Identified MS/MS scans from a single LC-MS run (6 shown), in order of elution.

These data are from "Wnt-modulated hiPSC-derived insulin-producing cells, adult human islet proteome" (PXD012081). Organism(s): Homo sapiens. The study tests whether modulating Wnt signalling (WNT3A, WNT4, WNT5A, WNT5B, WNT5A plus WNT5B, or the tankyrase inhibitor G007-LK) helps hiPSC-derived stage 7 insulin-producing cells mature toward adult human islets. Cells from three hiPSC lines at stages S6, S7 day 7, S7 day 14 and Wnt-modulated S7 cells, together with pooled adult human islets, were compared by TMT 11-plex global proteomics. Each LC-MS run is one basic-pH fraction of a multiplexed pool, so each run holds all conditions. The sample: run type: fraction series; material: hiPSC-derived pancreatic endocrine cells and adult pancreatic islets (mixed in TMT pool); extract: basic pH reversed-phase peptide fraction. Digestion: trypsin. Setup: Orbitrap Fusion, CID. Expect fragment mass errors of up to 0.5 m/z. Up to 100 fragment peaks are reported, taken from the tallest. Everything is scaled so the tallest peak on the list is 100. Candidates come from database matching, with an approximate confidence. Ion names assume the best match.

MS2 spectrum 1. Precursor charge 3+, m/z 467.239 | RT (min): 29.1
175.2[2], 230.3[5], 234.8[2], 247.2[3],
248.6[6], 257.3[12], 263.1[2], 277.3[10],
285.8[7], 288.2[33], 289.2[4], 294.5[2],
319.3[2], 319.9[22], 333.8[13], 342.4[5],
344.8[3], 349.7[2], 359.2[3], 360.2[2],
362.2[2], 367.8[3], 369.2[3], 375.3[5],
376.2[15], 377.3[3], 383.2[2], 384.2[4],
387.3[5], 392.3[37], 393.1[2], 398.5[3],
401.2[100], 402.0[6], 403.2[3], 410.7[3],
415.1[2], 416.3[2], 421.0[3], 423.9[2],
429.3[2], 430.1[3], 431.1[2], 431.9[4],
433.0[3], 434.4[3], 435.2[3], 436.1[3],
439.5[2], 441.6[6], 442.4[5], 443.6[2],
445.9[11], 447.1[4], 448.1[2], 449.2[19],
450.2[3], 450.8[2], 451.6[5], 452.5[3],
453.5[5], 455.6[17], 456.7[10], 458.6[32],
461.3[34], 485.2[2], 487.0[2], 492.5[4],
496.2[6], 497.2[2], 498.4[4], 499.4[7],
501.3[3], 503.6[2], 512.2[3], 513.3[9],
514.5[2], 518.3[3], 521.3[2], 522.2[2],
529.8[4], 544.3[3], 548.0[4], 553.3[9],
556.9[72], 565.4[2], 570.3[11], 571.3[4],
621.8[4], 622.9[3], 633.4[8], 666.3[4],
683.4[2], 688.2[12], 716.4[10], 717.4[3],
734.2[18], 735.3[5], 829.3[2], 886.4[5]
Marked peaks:
| m/z | ion |
|---|---|
| 175.2 | y(1) +R |
| 288.2 | y(2) +L |
| 518.3 | y(4) +DD |
| 633.4 | y(5) +D |
| 734.2 | y(6) +T |
| 359.2 | b(1) +[TMT6plex]-E |
| 496.2 | b(2) +H |
| 553.3 | b(3) +G |
| 277.3 | b(3)²⁺ |
| 333.8 | b(4)²⁺ +I |
| 556.9 | b(8)²⁺ |
| 716.4 | y(6)-H2O |
| 461.3 | parent-H2O³⁺ |
| 497.2 | b(2) iso1 |
| 717.4 | y(6)-H2O iso1 |
| 735.3 | y(6) iso1 |
Likeliest peptide: [TMT6plex]-EHGITDDDLR
How sure: very high, 99%

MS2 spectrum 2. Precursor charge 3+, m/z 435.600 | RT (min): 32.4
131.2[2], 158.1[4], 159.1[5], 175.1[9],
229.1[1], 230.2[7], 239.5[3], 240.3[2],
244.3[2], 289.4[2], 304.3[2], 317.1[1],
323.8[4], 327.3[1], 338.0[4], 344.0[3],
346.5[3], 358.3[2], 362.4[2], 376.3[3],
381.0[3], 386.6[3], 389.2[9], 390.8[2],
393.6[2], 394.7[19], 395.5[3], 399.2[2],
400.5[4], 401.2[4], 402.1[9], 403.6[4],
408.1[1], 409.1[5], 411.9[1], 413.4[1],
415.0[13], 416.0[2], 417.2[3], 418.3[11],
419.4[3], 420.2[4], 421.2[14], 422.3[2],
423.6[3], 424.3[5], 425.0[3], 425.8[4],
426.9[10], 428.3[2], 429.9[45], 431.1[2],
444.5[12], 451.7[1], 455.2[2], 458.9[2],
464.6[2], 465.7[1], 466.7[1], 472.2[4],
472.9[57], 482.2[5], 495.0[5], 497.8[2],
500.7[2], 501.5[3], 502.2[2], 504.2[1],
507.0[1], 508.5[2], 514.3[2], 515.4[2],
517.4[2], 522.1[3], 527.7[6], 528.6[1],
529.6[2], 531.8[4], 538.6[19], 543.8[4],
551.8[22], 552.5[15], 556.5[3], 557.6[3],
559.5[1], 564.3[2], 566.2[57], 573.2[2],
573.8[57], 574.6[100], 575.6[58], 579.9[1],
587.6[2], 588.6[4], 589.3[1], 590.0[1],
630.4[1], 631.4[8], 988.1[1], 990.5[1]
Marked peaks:
| m/z | ion |
|---|---|
| 175.1 | y(1) +R |
| 418.3 | y(3) +GW |
| 517.4 | y(4) +V |
| 631.4 | y(5) +N |
| 495.0 | y(6)²⁺ +K[TMT6plex] |
| 394.7 | b(3)²⁺ +[TMT6plex]-SK[TMT6plex]N |
| 444.5 | b(4)²⁺ +V |
| 472.9 | b(5)²⁺ +G |
| 566.2 | b(6)²⁺ +W |
| 158.1 | y(1)-NH3 |
| 401.2 | y(3)-NH3 |
| 429.9 | parent-H2O³⁺ |
| 159.1 | imm. W |
| 419.4 | y(3) iso1 |
Likeliest peptide: [TMT6plex]-SK[TMT6plex]NVGWR
How sure: very high, 98%

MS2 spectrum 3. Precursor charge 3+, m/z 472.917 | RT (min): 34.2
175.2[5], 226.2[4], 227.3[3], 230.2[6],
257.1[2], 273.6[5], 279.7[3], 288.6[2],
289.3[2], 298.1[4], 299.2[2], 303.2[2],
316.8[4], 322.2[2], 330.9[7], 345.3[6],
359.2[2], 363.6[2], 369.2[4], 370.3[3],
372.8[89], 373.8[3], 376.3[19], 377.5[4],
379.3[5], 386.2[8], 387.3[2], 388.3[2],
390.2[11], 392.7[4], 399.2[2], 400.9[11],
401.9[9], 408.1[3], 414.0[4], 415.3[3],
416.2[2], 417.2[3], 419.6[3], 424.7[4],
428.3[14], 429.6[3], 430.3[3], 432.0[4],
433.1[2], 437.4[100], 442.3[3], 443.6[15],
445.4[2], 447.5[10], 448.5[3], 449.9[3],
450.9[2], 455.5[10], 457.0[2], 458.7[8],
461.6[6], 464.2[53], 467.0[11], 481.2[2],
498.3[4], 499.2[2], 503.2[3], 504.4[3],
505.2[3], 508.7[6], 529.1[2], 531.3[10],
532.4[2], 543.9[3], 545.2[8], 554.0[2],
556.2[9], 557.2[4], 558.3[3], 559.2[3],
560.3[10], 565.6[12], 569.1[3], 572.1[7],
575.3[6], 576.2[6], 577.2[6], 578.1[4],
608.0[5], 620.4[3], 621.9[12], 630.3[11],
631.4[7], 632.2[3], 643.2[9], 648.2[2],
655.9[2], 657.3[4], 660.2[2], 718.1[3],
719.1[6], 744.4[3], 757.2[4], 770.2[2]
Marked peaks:
| m/z | ion |
|---|---|
| 175.2 | y(1) +R |
| 345.3 | y(3) +GL |
| 531.3 | y(4) +W |
| 390.2 | b(1) +[TMT6plex]-C[Carbamidomethyl] |
| 443.6 | b(5)²⁺ |
| 565.6 | b(7)²⁺ +WG |
| 621.9 | b(8)²⁺ +L |
| 556.2 | b(7)-H2O²⁺ |
| 467.0 | parent-H2O³⁺ |
| 532.4 | y(4) iso1 |
Likeliest peptide: [TMT6plex]-C[Carbamidomethyl]RNPEWGLR
How sure: high, 90%

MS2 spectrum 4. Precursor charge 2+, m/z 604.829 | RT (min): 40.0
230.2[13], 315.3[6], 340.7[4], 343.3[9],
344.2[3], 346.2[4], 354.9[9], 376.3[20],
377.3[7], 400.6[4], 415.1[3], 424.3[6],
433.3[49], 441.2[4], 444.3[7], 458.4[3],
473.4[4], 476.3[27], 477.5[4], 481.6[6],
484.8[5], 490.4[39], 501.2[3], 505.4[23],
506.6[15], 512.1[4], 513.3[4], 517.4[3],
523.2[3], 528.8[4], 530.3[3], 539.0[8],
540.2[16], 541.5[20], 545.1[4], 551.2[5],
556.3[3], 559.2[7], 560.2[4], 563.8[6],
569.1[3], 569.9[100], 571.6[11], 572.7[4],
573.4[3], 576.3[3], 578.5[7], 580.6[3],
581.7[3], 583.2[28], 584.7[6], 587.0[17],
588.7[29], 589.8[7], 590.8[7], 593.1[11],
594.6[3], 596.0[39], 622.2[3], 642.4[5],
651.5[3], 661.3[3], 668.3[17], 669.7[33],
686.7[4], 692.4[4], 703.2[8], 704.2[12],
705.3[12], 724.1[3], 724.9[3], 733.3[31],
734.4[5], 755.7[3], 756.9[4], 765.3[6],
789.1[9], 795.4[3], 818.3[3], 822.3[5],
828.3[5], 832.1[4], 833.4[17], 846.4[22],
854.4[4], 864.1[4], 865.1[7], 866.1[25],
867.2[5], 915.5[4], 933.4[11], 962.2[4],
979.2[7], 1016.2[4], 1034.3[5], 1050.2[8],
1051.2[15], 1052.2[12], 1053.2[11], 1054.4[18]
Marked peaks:
| m/z | ion |
|---|---|
| 476.3 | y(4) |
| 765.3 | y(6) +C[Carbamidomethyl]E |
| 866.1 | y(7) +T |
| 343.3 | b(1) +[TMT6plex]-L |
| 444.3 | b(2) +T |
| 733.3 | b(4) +C[Carbamidomethyl]E |
| 846.4 | b(5) +I |
| 933.4 | b(6) +S |
| 346.2 | y(3)-NH3 |
| 828.3 | b(5)-H2O |
| 915.5 | b(6)-H2O |
| 315.3 | a(1) |
| 576.3 | a(3) |
| 596.0 | parent-H2O²⁺ |
| 477.5 | y(4) iso1 |
| 734.4 | b(4) iso1 |
| 867.2 | y(7) iso1 |
Likeliest peptide: [TMT6plex]-LTC[Carbamidomethyl]EISTR
How sure: very high, 98%

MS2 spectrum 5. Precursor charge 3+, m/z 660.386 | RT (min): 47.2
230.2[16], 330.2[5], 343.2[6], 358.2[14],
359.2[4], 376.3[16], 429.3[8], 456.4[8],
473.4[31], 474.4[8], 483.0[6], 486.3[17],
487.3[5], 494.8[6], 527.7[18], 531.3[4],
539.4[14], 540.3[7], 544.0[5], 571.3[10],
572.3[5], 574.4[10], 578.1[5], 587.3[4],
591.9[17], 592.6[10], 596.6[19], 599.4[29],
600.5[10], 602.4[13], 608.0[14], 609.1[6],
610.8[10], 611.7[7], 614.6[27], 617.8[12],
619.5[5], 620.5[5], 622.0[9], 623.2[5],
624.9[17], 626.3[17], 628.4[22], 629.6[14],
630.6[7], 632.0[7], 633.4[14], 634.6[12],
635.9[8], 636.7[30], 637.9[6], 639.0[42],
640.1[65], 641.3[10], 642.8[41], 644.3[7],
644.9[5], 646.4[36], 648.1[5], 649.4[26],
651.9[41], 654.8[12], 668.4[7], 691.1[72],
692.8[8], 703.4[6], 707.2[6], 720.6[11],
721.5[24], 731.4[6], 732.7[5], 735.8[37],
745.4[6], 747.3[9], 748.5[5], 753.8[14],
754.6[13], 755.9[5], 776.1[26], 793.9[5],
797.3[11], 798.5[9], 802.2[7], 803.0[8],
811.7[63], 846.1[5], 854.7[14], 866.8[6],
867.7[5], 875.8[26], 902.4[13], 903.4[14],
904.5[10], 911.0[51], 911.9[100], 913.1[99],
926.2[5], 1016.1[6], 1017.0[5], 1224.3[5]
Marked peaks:
| m/z | ion |
|---|---|
| 376.3 | y(1) +K[TMT6plex] |
| 539.4 | y(2) +Y |
| 668.4 | y(3) +E |
| 797.3 | y(4) +E |
| 642.8 | y(6)²⁺ +K[TMT6plex]E |
| 691.1 | y(7)²⁺ +P |
| 747.3 | y(8)²⁺ +I |
| 776.1 | y(9)²⁺ +G |
| 811.7 | y(10)²⁺ +A |
| 358.2 | b(1) +[TMT6plex]-Q |
| 429.3 | b(2) +A |
| 486.3 | b(3) +G |
| 599.4 | b(4) +I |
| 527.7 | b(6)²⁺ +PK[TMT6plex] |
| 591.9 | b(7)²⁺ +E |
| 330.2 | a(1) |
| 571.3 | a(4) |
| 654.8 | parent-H2O³⁺ |
| 487.3 | b(3) iso1 |
| 600.5 | b(4) iso1 |
Likeliest peptide: [TMT6plex]-QAGIPK[TMT6plex]EEEYK[TMT6plex]
How sure: very high, 99%

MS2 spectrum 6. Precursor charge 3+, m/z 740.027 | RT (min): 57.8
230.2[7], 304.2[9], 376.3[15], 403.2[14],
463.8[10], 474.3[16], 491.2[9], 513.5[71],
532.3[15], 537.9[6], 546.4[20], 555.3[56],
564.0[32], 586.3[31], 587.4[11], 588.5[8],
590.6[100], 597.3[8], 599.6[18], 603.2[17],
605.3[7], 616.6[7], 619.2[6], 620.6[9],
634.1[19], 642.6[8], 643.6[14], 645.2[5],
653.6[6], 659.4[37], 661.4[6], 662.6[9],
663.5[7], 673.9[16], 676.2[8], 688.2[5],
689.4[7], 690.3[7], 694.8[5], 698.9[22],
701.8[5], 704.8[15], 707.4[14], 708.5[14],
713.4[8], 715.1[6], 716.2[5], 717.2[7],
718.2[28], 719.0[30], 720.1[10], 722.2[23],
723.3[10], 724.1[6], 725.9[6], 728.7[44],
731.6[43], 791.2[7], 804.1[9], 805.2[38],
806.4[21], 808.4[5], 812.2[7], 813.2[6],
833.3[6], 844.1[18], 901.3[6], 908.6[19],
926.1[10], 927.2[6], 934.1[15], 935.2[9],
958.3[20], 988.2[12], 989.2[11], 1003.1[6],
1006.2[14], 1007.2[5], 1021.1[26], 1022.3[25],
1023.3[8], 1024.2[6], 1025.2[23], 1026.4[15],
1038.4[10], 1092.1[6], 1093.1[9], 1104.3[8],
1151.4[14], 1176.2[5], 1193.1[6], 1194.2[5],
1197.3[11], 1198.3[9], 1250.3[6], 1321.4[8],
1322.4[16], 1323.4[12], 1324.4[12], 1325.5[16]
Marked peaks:
| m/z | ion |
|---|---|
| 304.2 | y(2) +ER |
| 532.3 | y(4) +EV |
| 603.2 | y(5) +A |
| 718.2 | y(6) +D |
| 805.2 | y(7) +S |
| 934.1 | y(8) +E |
| 1021.1 | y(9) +S |
| 597.3 | y(11)²⁺ +TA |
| 586.3 | b(3) +[TMT6plex]-ENL |
| 812.2 | b(5) +PE |
| 1025.2 | b(7) +NV |
| 564.0 | b(8)²⁺ +T |
| 599.6 | b(9)²⁺ +A |
| 642.6 | b(10)²⁺ +S |
| 707.4 | b(11)²⁺ +E |
| 844.1 | b(14)²⁺ +SDA |
| 908.6 | b(15)²⁺ +E |
| 958.3 | b(16)²⁺ +V |
| 590.6 | b(9)-H2O²⁺ |
| 403.2 | y(3) or y(7)²⁺ |
| 587.4 | b(3) iso1 |
| 935.2 | y(8) iso1 |
| 1026.4 | b(7) iso1 |
Likeliest peptide: [TMT6plex]-ENLPENVTASESDAEVER
How sure: very high, 99%